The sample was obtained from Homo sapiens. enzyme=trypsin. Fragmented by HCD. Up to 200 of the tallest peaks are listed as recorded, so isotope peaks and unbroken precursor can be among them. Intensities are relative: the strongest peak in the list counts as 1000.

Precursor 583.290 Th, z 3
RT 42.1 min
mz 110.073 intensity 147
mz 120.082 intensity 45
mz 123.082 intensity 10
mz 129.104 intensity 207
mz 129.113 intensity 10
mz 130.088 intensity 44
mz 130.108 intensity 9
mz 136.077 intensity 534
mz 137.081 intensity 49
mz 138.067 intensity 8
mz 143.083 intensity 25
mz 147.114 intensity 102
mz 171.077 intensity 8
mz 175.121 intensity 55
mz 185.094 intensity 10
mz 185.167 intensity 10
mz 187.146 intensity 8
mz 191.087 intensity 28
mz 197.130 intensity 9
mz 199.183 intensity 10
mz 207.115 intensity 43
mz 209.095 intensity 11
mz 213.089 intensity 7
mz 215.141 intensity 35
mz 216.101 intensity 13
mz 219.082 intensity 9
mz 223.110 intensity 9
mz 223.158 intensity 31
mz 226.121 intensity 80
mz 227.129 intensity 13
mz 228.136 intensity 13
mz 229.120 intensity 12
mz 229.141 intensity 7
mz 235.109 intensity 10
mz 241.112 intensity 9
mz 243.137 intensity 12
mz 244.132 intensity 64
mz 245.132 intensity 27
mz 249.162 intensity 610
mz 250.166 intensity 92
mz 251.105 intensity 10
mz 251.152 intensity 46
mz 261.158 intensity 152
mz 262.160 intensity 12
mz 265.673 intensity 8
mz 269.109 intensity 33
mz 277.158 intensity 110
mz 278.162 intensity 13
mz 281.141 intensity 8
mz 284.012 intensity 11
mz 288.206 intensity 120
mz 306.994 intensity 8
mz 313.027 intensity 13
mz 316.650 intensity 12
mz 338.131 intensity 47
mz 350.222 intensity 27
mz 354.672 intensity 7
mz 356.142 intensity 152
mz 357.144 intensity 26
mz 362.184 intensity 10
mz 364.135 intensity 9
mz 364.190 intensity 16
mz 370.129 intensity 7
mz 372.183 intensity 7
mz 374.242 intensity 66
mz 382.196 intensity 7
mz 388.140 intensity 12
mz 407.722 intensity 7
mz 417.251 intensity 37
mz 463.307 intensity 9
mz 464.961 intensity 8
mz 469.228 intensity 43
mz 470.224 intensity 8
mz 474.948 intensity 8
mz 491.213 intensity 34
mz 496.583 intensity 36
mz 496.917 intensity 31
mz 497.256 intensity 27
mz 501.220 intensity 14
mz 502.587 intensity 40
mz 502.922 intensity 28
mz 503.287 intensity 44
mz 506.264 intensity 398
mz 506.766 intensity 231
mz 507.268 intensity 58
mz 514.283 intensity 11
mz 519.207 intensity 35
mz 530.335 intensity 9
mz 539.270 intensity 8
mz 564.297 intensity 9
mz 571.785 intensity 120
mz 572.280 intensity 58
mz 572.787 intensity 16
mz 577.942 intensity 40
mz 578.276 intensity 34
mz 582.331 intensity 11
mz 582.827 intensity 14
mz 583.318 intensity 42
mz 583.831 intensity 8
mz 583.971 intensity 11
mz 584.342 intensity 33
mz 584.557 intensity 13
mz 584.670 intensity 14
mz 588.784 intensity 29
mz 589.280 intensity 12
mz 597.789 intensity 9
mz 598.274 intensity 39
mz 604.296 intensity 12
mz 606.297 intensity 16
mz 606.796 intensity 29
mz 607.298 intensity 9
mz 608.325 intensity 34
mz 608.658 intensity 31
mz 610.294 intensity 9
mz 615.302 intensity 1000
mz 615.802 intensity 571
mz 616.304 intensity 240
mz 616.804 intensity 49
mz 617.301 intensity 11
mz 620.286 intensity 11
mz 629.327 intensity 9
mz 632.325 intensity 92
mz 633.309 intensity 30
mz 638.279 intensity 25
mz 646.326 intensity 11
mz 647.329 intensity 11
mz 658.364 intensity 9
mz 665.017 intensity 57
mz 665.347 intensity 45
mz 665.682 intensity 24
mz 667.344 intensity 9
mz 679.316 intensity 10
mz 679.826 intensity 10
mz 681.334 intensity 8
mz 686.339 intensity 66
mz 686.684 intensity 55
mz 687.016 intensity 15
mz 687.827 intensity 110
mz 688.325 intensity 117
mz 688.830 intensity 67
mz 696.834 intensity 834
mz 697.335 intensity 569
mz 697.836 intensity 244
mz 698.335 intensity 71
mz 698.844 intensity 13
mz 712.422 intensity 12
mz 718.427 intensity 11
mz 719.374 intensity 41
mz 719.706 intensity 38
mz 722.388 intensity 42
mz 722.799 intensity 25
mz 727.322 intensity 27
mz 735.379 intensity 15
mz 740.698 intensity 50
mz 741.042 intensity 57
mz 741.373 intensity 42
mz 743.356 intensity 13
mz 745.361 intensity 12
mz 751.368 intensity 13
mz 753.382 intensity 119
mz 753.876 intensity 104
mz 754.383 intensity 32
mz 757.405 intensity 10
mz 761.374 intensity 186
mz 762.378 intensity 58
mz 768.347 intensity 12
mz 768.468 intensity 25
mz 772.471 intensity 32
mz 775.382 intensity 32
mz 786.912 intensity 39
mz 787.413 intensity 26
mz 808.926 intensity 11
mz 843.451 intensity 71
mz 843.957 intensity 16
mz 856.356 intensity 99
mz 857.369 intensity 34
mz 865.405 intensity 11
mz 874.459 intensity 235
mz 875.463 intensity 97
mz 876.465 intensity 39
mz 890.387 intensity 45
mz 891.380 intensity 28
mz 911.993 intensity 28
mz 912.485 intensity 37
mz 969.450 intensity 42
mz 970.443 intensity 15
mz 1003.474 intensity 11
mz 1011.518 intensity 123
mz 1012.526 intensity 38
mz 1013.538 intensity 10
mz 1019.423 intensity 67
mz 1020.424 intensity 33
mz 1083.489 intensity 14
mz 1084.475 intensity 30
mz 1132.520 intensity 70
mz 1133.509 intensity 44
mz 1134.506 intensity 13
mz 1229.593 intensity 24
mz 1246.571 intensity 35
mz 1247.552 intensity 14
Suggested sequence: [Carbamyl]-AKLYSMHLEEEINK, medium; or AK[Carbamyl]LYSMHLEEEINK, very low
Protein: Peptide chain release factor 1-like, mitochondrial (MTRF1L, Q9UGC7) | Position in protein: 293-306 | Organism: Homo sapiens
Assigned peaks under the best match: imm H at 110.073, y1-18 at 129.104, y1-17 at 130.088, y1-18+i at 130.108, imm Y at 136.077, imm Y+i at 137.081, y1 at 147.114, int(SM-28) at 191.087, int(LE-28) at 215.141, int(SM) at 219.082, int(YS-28) at 223.110, int(HL-28) at 223.158, b2-17 at 226.121, int(IN) at 228.136, int(MH-28) at 241.112, int(LE) at 243.137, y2-17 at 244.132, int(LY-28) at 249.162, int(LY-28)+i at 250.166, int(YS) at 251.105, int(HL) at 251.152, y2 at 261.158, y2+i at 262.160, int(MH) at 269.109, int(LY) at 277.158, int(LY)+i at 278.162, int(SMH-18) at 338.131, int(SMH) at 356.142, int(SMH)+i at 357.144, int(LYS) at 364.190, int(EEE-18) at 370.129, y6-18^2 at 372.183, y3 at 374.242, int(MHL) at 382.196, int(EEE) at 388.140, int(SMHL) at 469.228, int(LEEE) at 501.220, y12^3 at 502.587, y12^3+i at 502.922, y4 at 503.287, y8^2 at 506.264, y8^2+i at 506.766, y8^2+2i at 507.268, int(YSMH) at 519.207, y9^2 at 571.785, y10-18^2 at 606.297, y10^2 at 615.302, y10^2+i at 615.802, y10^2+2i at 616.304, y10^2+3i at 616.804, y5 at 632.325, b11-17^2 at 679.316, b11^2 at 687.827, y11-17^2 at 688.325, y11-17^2+i at 688.830, y11^2 at 696.834, y11^2+i at 697.335, y11^2+2i at 697.836, y11^2+3i at 698.335, y12^2 at 753.382, y6 at 761.374, y6+i at 762.378, y7 at 874.459, y7+i at 875.463, y7+2i at 876.465, y8 at 1011.518, y8+i at 1012.526, y8+2i at 1013.538, y10 at 1229.593